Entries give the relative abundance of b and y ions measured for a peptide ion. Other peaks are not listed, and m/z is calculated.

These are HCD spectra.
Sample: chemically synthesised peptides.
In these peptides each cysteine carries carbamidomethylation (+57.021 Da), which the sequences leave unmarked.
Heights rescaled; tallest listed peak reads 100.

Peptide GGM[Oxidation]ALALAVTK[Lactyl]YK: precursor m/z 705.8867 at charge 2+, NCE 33
BEGIN PEAKS
[147.113:100] y1,
[965.567:49] y8,
[262.086:29] b3,
[894.529:27] y7,
[781.445:24] y6,
[611.340:19] y4,
[333.123:19] b4,
[1078.651:15] y9,
[710.408:13] y5,
[483.287:12] y8^2,
[310.176:12] y2,
[517.244:11] b6,
[446.207:10] b5
END PEAKS

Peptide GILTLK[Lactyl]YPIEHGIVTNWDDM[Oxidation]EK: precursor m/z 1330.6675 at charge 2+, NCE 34
BEGIN PEAKS
[385.245:100] b4,
[284.197:71] b3,
[171.113:51] b2,
[423.191:43] y3,
[538.218:42] y4,
[1054.415:37] y8,
[498.329:33] b5,
[653.245:29] y5,
[1323.589:28] y11,
[698.445:26] b6,
[1153.483:20] y9,
[861.508:18] b7,
[1799.827:17] y15,
[276.155:17] y2,
[900.417:17] y15^2,
[953.367:17] y7,
[839.324:17] y6,
[1460.647:16] y12,
[147.113:16] y1,
[1337.746:10] b11,
[1394.768:8] b12
END PEAKS

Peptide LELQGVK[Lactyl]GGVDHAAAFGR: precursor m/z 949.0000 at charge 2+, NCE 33
BEGIN PEAKS
[1057.517:100] y11,
[1257.633:90] y12,
[1413.723:72] y14,
[729.379:59] y7,
[243.134:54] b2,
[1000.496:24] y10,
[844.406:21] y8,
[629.320:20] y12^2,
[521.283:18] y5,
[1356.702:18] y13,
[379.209:18] y3,
[592.320:15] y6,
[450.246:15] y4,
[707.365:14] y14^2,
[356.218:12] b3,
[175.119:11] y1,
[827.937:11] y16^2,
[232.140:10] y2,
[1541.782:9] y15,
[771.395:9] y15^2,
[943.474:8] y9,
[541.298:6] b5,
[678.855:6] y13^2,
[529.262:6] y11^2,
[1447.754:5] b14,
[484.277:5] b4,
[640.366:4] b6,
[1305.680:4] b12,
[1376.717:4] b13,
[892.458:3] y17^2,
[1665.859:3] b16
END PEAKS